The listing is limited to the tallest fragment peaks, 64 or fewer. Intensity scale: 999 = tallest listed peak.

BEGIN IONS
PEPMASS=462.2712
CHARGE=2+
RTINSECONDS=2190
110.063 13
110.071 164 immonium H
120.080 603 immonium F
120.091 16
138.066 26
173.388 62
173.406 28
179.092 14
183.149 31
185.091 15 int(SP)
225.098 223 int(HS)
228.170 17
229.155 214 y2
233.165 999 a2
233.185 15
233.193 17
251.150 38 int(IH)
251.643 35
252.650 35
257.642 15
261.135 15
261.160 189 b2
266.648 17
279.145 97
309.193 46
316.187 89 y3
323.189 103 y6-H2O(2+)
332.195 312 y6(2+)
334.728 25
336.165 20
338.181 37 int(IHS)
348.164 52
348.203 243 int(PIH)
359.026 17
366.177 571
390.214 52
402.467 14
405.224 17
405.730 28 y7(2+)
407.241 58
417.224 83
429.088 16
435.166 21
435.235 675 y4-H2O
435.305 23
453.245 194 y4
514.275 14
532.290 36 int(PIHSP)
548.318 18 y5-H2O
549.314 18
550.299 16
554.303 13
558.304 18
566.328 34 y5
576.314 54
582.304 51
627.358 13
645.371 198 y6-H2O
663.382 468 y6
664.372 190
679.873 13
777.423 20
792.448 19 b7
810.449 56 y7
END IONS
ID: IFPIHSPI
Conf.: 99%
Other contenders: none
Molecular formula: C46H70N10O10 | Cleavages seen: 7 of 7 | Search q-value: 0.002 | Protein match: Large ribosomal subunit protein bL19 (rplS, A0A0D8FVM7) | Observed mass: 922.528 Da | Peptide ends: one end was not made by the enzyme | Order not shown by the fragments: none

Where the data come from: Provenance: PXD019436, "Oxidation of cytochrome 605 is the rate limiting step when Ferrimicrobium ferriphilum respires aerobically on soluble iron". In terms of species, the sample is from Ferrimicrobium acidiphilum DSM 19497. Experimental condition: run type: fraction series; strain: DSM 19497; material: cells; fraction: basic reverse phase fraction 03. Protein cleavage by trypsin. The fragmentation method was HCD, and the measurements were made on Orbitrap Fusion.